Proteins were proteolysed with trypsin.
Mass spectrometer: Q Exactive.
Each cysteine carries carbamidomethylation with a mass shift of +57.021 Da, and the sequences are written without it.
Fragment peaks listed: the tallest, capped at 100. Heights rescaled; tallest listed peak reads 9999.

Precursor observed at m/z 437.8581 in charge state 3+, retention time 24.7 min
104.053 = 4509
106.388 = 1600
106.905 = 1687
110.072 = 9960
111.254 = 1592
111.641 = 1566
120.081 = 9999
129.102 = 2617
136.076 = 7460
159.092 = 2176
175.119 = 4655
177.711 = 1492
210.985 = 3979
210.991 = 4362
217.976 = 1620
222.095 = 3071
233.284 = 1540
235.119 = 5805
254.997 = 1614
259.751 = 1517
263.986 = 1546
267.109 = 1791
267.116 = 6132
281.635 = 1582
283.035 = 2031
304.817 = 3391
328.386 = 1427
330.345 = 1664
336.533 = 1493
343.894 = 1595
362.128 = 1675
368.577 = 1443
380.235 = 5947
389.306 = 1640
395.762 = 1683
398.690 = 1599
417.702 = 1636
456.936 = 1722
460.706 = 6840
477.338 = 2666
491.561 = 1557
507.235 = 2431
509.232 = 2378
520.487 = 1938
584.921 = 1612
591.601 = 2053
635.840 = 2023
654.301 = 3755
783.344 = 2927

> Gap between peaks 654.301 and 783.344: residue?
The gap is 129.043, which matches glutamate (E), residue mass 129.043.

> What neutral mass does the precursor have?
1310.552 Da [(m/z − 1.00728) × 3].

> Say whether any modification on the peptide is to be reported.
None to report.

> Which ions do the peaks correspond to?
| m/z | ion |
|---|---|
| 120.081 | immonium F |
| 110.072 | immonium H |
| 136.076 | immonium Y |
| 460.706 | y8²⁺ |
| 267.116 | a2 |
| 235.119 | PH internal |
| 175.119 | y1 |
| 104.053 | immonium M |
| 654.301 | y6 |
| 783.344 | y7 |
| 507.235 | y5 |
| 509.232 | y9²⁺ |
| 267.109 | HE internal |

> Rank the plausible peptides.
* MYPHEFSGGMR [99%]

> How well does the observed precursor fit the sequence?
The calculated m/z comes out at 437.8585, for an error of -0.9 ppm.